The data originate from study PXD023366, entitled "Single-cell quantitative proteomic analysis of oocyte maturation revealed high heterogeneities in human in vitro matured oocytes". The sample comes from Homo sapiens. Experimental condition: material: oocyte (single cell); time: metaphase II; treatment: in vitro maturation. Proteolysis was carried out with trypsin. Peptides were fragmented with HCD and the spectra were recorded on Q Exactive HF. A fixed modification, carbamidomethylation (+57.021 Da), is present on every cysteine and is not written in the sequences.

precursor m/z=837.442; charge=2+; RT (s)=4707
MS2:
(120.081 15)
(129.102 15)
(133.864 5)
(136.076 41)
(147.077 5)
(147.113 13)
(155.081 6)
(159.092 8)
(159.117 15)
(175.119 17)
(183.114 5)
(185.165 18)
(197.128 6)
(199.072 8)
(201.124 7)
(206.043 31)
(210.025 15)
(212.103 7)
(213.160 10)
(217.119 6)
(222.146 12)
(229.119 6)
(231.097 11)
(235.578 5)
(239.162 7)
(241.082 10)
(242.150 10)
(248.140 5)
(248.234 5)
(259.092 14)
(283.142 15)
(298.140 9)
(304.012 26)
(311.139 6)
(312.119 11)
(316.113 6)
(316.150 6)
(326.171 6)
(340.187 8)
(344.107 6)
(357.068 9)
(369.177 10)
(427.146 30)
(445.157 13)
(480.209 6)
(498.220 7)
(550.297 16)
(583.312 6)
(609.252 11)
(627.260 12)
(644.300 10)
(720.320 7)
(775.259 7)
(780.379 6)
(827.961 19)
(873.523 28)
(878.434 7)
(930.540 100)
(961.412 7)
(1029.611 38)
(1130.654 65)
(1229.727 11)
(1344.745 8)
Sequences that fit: {"EEADVTVGPLIFLDR": "99%"}
Mods: none
Molecular formula: C75H120N18O25
Intensity explained: 51%
Bonds covered: 9 of 14
Source protein: Zona pellucida sperm-binding protein 3 (ZP3, P21754)
Location: 356-370
Taxon: Homo sapiens
Neutral mass: 1672.869 Da
Order not fixed by the main ion series: P9-I11, F12-D14
Peak identities: 175.119 [y(1)] | 550.297 [y(4)] | 873.523 [y(7)] | 930.540 [y(8)] | 1029.611 [y(9)] | 1130.654 [y(10)] | 1229.727 [y(11)] | 1344.745 [y(12)] | 259.092 [b(2)] | 445.157 [b(4)] | 241.082 [b(2)-H2O] | 312.119 [b(3)-H2O] | 427.146 [b(4)-H2O] | 627.260 [b(6)-H2O] | 231.097 [a(2)] | 155.081 [GP internal] | 183.114 [VT-H2O internal] | 201.124 [VT internal] | 229.119 [LD internal] | 298.140 [DVT-H2O internal] | 316.113 [EAD internal] | 316.150 [DVT internal] | 120.081 [imm F]